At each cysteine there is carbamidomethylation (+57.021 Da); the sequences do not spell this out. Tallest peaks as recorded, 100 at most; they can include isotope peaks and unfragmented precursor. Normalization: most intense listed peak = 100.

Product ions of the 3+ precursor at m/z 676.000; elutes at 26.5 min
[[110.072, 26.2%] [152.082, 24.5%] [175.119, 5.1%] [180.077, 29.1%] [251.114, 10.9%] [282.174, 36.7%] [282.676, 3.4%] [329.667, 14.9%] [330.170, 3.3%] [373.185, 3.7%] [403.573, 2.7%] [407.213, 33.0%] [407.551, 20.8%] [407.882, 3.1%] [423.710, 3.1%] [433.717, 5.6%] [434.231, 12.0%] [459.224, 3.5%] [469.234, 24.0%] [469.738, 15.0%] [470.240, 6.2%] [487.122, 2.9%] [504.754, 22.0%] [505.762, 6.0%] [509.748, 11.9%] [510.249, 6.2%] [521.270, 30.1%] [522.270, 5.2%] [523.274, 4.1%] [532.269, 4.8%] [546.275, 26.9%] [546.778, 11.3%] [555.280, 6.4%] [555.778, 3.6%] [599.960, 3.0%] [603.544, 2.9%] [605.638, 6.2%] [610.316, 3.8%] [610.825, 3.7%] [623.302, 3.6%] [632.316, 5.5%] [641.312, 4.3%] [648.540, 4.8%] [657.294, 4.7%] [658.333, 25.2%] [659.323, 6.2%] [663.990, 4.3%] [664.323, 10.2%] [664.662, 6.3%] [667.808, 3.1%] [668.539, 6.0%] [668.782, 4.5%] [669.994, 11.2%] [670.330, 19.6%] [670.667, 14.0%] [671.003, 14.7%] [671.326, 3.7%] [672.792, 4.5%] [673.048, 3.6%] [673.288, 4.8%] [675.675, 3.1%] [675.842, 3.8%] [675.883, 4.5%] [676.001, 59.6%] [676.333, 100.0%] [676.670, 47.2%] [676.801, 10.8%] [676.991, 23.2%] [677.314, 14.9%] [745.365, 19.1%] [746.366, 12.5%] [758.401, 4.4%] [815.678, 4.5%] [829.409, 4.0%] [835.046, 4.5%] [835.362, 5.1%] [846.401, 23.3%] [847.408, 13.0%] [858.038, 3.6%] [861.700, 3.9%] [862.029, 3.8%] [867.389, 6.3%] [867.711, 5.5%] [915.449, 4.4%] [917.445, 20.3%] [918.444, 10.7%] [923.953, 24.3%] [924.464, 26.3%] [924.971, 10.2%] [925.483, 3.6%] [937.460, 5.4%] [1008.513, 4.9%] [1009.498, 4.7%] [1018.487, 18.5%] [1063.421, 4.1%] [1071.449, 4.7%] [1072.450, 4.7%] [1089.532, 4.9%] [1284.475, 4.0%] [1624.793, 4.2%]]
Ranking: {"(ac)-HAFRPTNAATATSHSTASR": "very strong, 99%"}
Monoisotopic mass: 2024.9776 Da; Taxon: Homo sapiens; Measured neutral mass: 2024.978 Da; Stretches of unproven order: F3-N7, T16-S18
Fragment ions: immonium H (110.072), a1 (152.082), y1 (175.119), b1 (180.077), b2 (251.114), y6++ (329.667), y6++ iso1 (330.170), y7++ (373.185), y8++ (423.710), b7++ (433.717), y4 (434.231), y9++ (459.224), b8++ (469.234), b8++ iso1 (469.738), b8++ iso2 (470.240), b9++ (504.754), y10++ (509.748), y10++ iso1 (510.249), y5 (521.270), y5 iso1 (522.270), b10-H2O++ (546.275), b10-H2O++ iso1 (546.778), b10++ (555.280), b10++ iso1 (555.778), b12-H2O++ (632.316), b12++ (641.312), y6 (658.333), p-H2O+++ (669.994), p-NH3+++ (670.330), p-NH3+++ iso1 (670.667), p-NH3+++ iso2 (671.003), p+++ (676.001), p+++ iso1 (676.333), p+++ iso2 (676.670), y7 (745.365), y7 iso1 (746.366), y8 (846.401), y8 iso1 (847.408), y18-NH3++ (915.449), y9 (917.445), y9 iso1 (918.444), y18++ (923.953), b8 (937.460), b9 (1008.513), y10 (1018.487), y11 (1089.532)

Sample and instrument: The sample was prepared from Homo sapiens. Proteolysis was carried out with trypsin. The technique used to fragment the peptides was HCD.